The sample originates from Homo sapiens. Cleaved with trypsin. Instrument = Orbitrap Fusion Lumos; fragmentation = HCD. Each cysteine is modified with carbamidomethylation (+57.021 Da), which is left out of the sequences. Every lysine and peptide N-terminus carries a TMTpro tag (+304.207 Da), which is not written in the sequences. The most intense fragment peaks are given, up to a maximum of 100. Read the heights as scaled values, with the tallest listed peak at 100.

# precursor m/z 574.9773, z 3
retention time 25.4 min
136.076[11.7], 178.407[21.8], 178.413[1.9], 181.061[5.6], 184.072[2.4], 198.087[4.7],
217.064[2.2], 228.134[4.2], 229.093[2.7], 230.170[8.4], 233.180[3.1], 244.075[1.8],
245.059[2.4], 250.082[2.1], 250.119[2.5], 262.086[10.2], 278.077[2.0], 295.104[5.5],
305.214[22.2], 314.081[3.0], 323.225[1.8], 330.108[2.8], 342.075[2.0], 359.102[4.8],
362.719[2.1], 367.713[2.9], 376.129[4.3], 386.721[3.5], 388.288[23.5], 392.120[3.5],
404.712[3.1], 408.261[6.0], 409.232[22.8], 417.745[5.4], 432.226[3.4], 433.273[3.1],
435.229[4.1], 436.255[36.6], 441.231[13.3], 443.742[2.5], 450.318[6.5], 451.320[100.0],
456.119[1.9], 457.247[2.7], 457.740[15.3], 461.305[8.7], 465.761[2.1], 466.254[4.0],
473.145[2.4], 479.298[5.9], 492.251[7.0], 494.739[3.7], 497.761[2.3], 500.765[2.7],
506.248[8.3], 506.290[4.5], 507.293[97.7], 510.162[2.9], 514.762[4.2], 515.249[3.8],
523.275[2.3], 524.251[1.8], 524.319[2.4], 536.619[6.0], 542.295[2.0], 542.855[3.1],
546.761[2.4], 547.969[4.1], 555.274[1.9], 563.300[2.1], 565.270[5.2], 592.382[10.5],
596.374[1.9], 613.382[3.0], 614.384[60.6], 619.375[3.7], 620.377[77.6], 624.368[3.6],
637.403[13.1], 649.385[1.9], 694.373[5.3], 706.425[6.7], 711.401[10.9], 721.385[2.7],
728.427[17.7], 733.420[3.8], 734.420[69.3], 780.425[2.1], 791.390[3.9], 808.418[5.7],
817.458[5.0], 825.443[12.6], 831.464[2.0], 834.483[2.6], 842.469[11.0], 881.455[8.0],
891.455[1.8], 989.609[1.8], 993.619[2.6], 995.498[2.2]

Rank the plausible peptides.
{"MALNM(ox)NNYK": "almost certain, 99%"}

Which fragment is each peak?
451.320  y1
614.384  y2
728.427  y3
842.469  y4
436.255  b1
507.293  b2
620.377  b3
734.420  b4
881.455  b5
995.498  b6
596.374  y2-H2O
711.401  y3-NH3
825.443  y4-NH3
817.458  b5-CH4SO
408.261  a1
479.298  a2
592.382  a3
706.425  a4
228.134  internal-LN
229.093  internal-NN
262.086  internal-NM(ox)
376.129  internal-NM(ox)N
136.076  immonium Y
305.214  tag ion

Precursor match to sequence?
The deviation from the calculated m/z of 574.9769 is +0.6 ppm.

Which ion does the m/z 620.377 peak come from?
m/z 620.377 is identified as b3, representing the first 3 residues (MAL), charge 1+.

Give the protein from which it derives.
Isoform 2 of Nebulette (NEBL, O76041-2), residues 37 to 45.